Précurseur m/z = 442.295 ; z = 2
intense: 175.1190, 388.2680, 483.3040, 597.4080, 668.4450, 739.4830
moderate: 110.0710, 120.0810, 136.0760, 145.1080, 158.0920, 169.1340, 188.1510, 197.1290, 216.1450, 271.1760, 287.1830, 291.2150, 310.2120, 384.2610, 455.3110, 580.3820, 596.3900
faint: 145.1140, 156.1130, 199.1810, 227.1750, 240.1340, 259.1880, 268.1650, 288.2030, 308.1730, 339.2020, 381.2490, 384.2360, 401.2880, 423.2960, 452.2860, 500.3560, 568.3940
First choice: (+144.10)-AAPVLLR (99%)
Modified residues: an iTRAQ 4-plex tag on the N-terminus
Formula: C38[13C]3H74N11[15N]O9
Theoretical neutral mass: 882.5773 Da
Intensity explained: 65%
Bond coverage: 6 of 6
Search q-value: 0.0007
Measured neutral mass: 882.575 Da
Explained peaks:
intact tag 145.1080
y1-NH3 158.0920
internal PV-CO 169.1340
y1 175.1190
a1 188.1510
internal PV 197.1290
internal LL-CO 199.1810
b1 216.1450
internal LL 227.1750
a2 259.1880
internal APV 268.1650
y2-NH3 271.1760
b2 287.1830
y2 288.2030
internal PVL 310.2120
internal APVL 381.2490
b3 384.2360
y3-NH3 384.2610
y3 401.2880
internal PVLL 423.2960
a4 455.3110
b4 483.3040
y4 500.3560
a5 568.3940
y5-NH3 580.3820
b5 596.3900
y5 597.4080
y6 668.4450

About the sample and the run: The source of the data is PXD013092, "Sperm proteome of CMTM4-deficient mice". Source species: Mus musculus. Sample conditions: material: sperm; itraq mix: Cmtm4 knockout and wild type. Proteolysis was carried out with trypsin. These spectra were measured on Q Exactive.